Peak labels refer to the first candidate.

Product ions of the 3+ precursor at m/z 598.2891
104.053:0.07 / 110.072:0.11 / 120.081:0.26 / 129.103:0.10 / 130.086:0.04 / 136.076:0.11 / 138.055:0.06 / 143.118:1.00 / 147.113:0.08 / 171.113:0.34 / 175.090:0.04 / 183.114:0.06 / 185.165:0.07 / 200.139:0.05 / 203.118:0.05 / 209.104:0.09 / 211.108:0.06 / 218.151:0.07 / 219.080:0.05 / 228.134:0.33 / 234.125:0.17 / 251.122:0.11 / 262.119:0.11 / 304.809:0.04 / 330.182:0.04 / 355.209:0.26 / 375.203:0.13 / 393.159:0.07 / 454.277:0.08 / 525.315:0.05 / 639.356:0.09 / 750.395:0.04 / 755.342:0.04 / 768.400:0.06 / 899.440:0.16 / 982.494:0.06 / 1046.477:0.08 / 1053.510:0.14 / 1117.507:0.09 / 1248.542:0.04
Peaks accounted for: 104.053 = immonium M; 110.072 = immonium H; 120.081 = immonium F; 129.103 = y1-H2O; 130.086 = y1-NH3; 143.118 = a2; 147.113 = y1; 171.113 = b2; 200.139 = y2-H2O; 209.104 = HA internal; 218.151 = y2; 219.080 = MS internal; 228.134 = LN internal; 234.125 = NF-CO internal; 262.119 = NF internal; 355.209 = y3; 375.203 = LNF internal; 393.159 = NFM internal; 454.277 = y4; 525.315 = y5; 639.356 = y6; 750.395 = y7-H2O; 755.342 = y13++; 768.400 = y7; 899.440 = y8; 1117.507 = y10; 1248.542 = y11
Match: AVLNFMSMMENAVHAK (likely, 70%); else AVLNFMAM[Oxidation]MENAVHAK (long shot, 20%)

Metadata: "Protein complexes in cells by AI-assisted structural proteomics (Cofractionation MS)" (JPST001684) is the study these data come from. Organism: Bacillus subtilis subsp. subtilis str. 168. Recorded for this sample: strain: 168. For digestion, trypsin was used. These spectra were measured on Q Exactive.